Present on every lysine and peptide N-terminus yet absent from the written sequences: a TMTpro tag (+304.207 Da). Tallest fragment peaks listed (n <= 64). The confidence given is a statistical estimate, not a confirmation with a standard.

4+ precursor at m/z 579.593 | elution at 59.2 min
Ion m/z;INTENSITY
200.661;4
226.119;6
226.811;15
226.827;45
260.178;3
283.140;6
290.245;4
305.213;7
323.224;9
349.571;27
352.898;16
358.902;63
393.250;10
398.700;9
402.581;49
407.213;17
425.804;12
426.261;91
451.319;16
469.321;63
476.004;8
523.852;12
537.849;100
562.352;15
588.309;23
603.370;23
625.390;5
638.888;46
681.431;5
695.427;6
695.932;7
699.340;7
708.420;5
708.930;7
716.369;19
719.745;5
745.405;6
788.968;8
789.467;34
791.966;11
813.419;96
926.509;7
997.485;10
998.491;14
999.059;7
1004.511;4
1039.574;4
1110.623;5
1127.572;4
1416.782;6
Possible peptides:
- KISHMALLPQGQVER [confident, 99%]
Mods: only the fixed ones | Calculated mass: 2314.3441 Da | Taxon: Bdellovibrio bacteriovorus | Observed mass: 2314.343 Da | Peptide ends: one end was not made by the enzyme
Interpreted peaks: y5 (588.309), y6 +Q (716.369), y7 +P (813.419), y7 2+ (407.213), y8 +L (926.509), y10 +AL (1110.623), b2 2+ +KI (425.804), b3 2+ +S (469.321), b4 2+ +H (537.849), b4 3+ (358.902), b5 2+ +M (603.370), b5 3+ (402.581), b6 2+ +A (638.888), b6 3+ (426.261), b7 2+ +L (695.427), y6-NH3 (699.340), y7-NH3 2+ (398.700), int PQ (226.119), int PQG (283.140), tag ion (305.213), b7 2+ isotope (695.932)

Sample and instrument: Proteolysis was carried out with trypsin. Spectra were acquired on Orbitrap Fusion Lumos.